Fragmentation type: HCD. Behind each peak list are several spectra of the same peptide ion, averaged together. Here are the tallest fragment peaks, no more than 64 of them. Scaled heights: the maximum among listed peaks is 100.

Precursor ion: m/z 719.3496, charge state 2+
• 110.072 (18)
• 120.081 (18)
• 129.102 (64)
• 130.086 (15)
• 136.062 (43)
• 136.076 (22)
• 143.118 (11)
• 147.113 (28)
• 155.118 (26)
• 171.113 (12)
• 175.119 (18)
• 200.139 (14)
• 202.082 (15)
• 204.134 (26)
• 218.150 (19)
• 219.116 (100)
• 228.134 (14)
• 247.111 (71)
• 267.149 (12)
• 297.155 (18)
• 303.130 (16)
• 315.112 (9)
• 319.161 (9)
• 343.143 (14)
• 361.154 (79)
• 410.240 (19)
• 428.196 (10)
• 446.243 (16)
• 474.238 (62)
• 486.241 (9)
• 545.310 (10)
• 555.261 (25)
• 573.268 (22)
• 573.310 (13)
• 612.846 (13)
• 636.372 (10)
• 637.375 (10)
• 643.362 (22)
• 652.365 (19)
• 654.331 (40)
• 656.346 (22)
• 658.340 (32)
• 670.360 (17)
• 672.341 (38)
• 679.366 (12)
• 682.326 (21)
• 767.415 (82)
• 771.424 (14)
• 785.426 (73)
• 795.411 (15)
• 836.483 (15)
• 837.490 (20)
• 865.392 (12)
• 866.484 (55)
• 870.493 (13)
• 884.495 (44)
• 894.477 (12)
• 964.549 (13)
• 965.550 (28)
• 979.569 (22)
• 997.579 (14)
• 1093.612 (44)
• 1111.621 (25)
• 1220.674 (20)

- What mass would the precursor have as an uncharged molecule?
  It is 1436.685 Da, since (m/z − 1.00728) × 2 gives that value.

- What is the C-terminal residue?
  R, that is, arginine.

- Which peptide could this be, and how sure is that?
  M[Oxidation]VNLVIVS[Phospho]HSSR
Confidence in the match: fairly confident, 95%
Could also be: none close

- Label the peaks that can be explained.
  219.116 [a(2)], 767.415 [y(7)-H3PO4], 361.154 [b(3)], 247.111 [b(2)], 474.238 [b(4)], 866.484 [y(8)-H3PO4], 1093.612 [y(10)-H3PO4], 654.331 [y(6)-H3PO4], 555.261 [y(5)-H3PO4], 979.569 [y(9)-H3PO4], 410.240 [b(4)-CH4SO], 175.119 [y(1)], 110.072 [imm. H], 297.155 [b(3)-CH4SO], 670.360 [prec-H3PO4++], 446.243 [a(4)], 200.139 [int NL-CO], 228.134 [int NL], 343.143 [b(3)-H2O], 573.310 [b(5)], 865.392 [y(7)], 545.310 [a(5)], 486.241 [y(4)]

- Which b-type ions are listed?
  b2, b3, b4 and b5.

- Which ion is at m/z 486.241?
  The ion observed at m/z 486.241 is y(4). It represents the last 4 residues (HSSR), charge 1+.

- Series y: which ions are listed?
  y1, y4 and y7.

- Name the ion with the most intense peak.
  The ion a(2) gives the peak at m/z 219.116; it corresponds to the first 2 residues (MV), charge 1+, minus CO.